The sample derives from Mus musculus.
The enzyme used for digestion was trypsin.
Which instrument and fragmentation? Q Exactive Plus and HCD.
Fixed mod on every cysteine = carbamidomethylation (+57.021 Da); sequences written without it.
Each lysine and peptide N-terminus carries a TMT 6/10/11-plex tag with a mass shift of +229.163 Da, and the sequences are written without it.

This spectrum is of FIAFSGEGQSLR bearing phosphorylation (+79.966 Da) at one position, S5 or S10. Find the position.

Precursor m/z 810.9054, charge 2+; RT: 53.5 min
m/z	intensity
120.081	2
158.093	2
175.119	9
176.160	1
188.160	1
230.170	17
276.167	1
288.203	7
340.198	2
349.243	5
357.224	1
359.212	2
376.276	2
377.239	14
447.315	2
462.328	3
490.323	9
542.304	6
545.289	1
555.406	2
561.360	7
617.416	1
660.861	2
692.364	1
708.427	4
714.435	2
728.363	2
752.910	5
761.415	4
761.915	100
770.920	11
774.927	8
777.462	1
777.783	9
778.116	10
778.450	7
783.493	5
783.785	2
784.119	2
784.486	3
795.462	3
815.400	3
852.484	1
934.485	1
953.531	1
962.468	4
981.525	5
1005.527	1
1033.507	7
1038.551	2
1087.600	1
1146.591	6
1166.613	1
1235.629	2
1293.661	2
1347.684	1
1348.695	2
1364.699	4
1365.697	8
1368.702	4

b5 at 795.462, b7 at 981.525 and b8 at 1038.551 can be matched with the modification on S10, but not with it on S5. The modification is located at S10, i.e. FIAFSGEGQS(+79.97)LR.

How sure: confident
Fragment matches:
175.12  y1
288.20  y2
377.24  b1
490.32  b2
561.36  b3
708.43  b4
795.46  b5
852.48  b6
981.53  b7
1038.55  b8
1166.61  b9
158.09  y1-NH3
357.22  y3-H3PO4
542.30  y5-H3PO4
728.36  y7-H3PO4
815.40  y8-H3PO4
962.47  y9-H3PO4
1033.51  y10-H3PO4
1146.59  y11-H3PO4
1235.63  b10-H3PO4
349.24  a1
462.33  a2
953.53  a7
761.92  p-H3PO4²⁺
120.08  immonium F
230.17  tag ion